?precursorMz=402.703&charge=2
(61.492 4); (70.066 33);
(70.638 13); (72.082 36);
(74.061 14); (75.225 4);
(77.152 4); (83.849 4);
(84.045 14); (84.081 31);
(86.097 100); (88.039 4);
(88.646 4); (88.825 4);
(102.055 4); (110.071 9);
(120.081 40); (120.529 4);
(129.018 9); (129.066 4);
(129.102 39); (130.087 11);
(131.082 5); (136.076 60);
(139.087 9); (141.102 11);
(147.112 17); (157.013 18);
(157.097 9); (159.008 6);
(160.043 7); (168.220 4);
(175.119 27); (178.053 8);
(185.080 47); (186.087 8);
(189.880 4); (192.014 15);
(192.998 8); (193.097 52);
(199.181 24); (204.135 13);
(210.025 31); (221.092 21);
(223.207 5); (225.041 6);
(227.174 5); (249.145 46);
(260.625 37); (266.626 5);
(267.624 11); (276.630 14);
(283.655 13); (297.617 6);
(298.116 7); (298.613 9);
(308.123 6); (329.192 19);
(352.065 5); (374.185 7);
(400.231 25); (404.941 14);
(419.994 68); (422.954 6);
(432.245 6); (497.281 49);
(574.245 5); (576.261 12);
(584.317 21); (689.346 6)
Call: GYSPAGPR
How sure: confident
Chemical formula: C35H53N11O11
Monoisotopic mass: 803.3926 Da
Intensity explained: 31%
Bonds covered: 5 of 7
Residues whose order the peaks leave open: G1-Y2, G6-P7
Ion assignments: 175.119 = y1; 329.192 = y3; 400.231 = y4; 497.281 = y5; 249.145 = y5^2+; 584.317 = y6; 221.092 = b2; 308.123 = b3; 283.655 = y6-H2O^2+; 193.097 = a2; 70.066 = immonium P; 136.076 = immonium Y

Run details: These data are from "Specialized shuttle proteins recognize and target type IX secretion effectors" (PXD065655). Organism(s): Flavobacterium johnsoniae. Sample details: strain: CJ1827 (streptomycin-resistant derivative of ATCC 17061); material: cell lysate; medium: Casitone Yeast Extract (CYE); extract: anti-GFP co-immunoprecipitation after DSSO cross-linking. The protease here was trypsin. Tandem mass spectra were obtained on Q Exactive Plus. Charge deconvolution was applied to those fragments whose charge was readable.